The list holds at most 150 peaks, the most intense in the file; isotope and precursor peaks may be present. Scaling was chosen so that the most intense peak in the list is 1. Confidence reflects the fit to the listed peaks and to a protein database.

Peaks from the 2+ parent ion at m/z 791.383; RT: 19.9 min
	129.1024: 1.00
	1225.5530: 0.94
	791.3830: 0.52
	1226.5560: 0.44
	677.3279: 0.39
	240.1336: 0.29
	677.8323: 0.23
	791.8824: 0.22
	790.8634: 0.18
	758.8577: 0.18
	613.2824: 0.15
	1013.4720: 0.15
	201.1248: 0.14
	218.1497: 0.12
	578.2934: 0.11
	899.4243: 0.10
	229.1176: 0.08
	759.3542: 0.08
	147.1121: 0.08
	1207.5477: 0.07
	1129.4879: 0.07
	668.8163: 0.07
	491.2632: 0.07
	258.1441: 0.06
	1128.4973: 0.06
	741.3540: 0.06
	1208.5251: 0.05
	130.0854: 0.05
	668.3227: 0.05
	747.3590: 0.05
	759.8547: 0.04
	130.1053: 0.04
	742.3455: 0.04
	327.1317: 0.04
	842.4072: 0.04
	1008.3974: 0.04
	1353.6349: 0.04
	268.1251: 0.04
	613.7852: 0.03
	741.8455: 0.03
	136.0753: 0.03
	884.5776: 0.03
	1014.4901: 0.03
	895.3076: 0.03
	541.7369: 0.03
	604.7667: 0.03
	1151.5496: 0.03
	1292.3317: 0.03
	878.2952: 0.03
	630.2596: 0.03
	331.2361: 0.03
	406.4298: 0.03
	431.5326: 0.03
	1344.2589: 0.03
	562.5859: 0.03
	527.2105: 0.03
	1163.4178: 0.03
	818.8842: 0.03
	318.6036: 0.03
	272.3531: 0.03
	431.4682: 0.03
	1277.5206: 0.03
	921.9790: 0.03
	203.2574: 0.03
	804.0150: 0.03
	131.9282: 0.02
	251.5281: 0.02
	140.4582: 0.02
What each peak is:
129.10,y1-H2O
130.09,y1-NH3
130.11,y1-H2O iso1
136.08,Imm-Y
147.11,y1
201.12,a2
218.15,y2
229.12,b2
240.13,internal-EK-H2O
258.14,internal-EK
327.13,internal-PDN
331.24,y3
491.26,y4
578.29,y5
604.77,y11-NH3^2
613.28,y11^2
613.79,y11^2 iso1
668.32,y12-H2O^2
668.82,y12-NH3^2
677.33,y12^2
677.83,y12^2 iso1
741.35,y6
741.85,y13^2
742.35,y13^2 iso1
791.38,precursor^2
791.88,precursor^2 iso1
842.41,y7
899.42,y8
1013.47,y9
1128.50,y10
1207.55,y11-H2O
1208.53,y11-NH3
1225.55,y11
1226.56,y11 iso1
1353.63,y12
Candidate: VEKPDNGTYSC[Carbamidomethyl]IAK
Match probability: 0.99
PTMs: carbamidomethylation on C11
Explained intensity: 81%
Observed mass: 1580.751 Da
Order not fixed by the main ion series: none

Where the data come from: Conditions of this sample: run type: standard. Fragmentation was carried out by HCD. Source: synthetic peptides.